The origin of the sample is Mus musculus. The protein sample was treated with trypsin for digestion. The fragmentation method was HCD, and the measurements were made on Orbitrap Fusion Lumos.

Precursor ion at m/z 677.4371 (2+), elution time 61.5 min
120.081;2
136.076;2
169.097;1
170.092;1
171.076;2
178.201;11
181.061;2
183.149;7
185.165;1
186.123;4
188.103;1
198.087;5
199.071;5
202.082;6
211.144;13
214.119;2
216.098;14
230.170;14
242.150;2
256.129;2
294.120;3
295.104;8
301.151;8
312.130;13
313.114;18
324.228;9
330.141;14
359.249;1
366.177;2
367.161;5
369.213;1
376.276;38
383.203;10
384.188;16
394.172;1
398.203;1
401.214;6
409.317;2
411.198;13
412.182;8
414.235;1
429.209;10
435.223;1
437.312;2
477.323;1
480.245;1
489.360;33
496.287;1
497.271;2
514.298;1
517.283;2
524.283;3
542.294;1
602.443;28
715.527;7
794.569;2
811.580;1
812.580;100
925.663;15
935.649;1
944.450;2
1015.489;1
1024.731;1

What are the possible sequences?
QSNVLPIIIK[TMT6plex]
Posterior probability: 99%

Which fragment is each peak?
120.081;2 unassigned
136.076;2 unassigned
169.097;1 unassigned
170.092;1 unassigned
171.076;2 unassigned
178.201;11 unassigned
181.061;2 unassigned
183.149;7 internal LP-CO
185.165;1 unassigned
186.123;4 internal NV-CO
188.103;1 a2+
198.087;5 b2-H2O+
199.071;5 b2-NH3+
202.082;6 internal SN
211.144;13 internal LP
214.119;2 internal NV
216.098;14 b2+
230.170;14 tag ion
242.150;2 unassigned
256.129;2 unassigned
294.120;3 unassigned
295.104;8 unassigned
301.151;8 internal SNV
312.130;13 b3-H2O+
313.114;18 b3-NH3+
324.228;9 internal LPI
330.141;14 b3+
359.249;1 y1-NH3+
366.177;2 unassigned
367.161;5 unassigned
369.213;1 unassigned
376.276;38 y1+
383.203;10 unassigned
384.188;16 unassigned
394.172;1 unassigned
398.203;1 unassigned
401.214;6 a4+
409.317;2 unassigned
411.198;13 b4-H2O+
412.182;8 b4-NH3+
414.235;1 internal SNVL
429.209;10 b4+
435.223;1 unassigned
437.312;2 internal LPII
477.323;1 unassigned
480.245;1 unassigned
489.360;33 y2+
496.287;1 unassigned
497.271;2 unassigned
514.298;1 a5+
517.283;2 unassigned
524.283;3 b5-H2O+
542.294;1 b5+
602.443;28 y3+
715.527;7 y4+
794.569;2 unassigned
811.580;1 unassigned
812.580;100 y5+
925.663;15 y6+
935.649;1 unassigned
944.450;2 unassigned
1015.489;1 unassigned
1024.731;1 y7+

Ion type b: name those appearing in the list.
b2, b3, b4 and b5.

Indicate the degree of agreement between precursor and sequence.
The calculated value is m/z 677.4370, and the resulting error is +0.2 ppm.

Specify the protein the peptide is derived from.
Translation initiation factor IF-2, mitochondrial (Mtif2, Q91YJ5), residues 512 to 521.